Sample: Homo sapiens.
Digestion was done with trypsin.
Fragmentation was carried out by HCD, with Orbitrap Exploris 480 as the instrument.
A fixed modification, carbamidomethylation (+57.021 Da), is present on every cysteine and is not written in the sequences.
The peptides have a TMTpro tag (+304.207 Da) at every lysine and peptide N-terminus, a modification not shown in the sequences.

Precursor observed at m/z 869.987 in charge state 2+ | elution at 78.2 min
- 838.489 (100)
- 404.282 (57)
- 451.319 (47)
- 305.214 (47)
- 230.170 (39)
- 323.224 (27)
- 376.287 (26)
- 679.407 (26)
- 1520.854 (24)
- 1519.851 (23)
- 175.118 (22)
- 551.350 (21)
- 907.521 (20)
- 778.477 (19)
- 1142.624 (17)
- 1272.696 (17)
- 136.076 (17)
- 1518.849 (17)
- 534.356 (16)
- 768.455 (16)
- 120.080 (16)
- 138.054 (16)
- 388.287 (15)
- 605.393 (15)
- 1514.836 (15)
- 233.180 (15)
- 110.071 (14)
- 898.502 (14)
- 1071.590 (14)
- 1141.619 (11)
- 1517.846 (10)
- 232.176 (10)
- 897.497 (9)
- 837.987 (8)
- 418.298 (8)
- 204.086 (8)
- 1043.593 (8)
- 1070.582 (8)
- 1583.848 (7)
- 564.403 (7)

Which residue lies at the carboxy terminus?
It is lysine (K).

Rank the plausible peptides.
VFQVEYAM(ox)K
Conf.: 0.99
Not ruled out: none

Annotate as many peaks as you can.
451.319 is y1 | 404.282 is b1 | 551.350 is b2 | 679.407 is b3 | 778.477 is b4 | 907.521 is b5 | 1070.582 is b6 | 1141.619 is b7 | 534.356 is y2-64 | 605.393 is y3-64 | 768.455 is y4-64 | 897.497 is y5-64 | 376.287 is a1 | 837.987 is precursor-64^2 | 120.080 is Imm-F | 136.076 is Imm-Y | 305.214 is whole tag

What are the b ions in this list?
b1, b2, b3, b4, b5, b6 and b7.

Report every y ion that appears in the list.
y1.

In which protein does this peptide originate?
Proteasome subunit alpha type-3 (PSMA3, P25788), residues 21 to 29.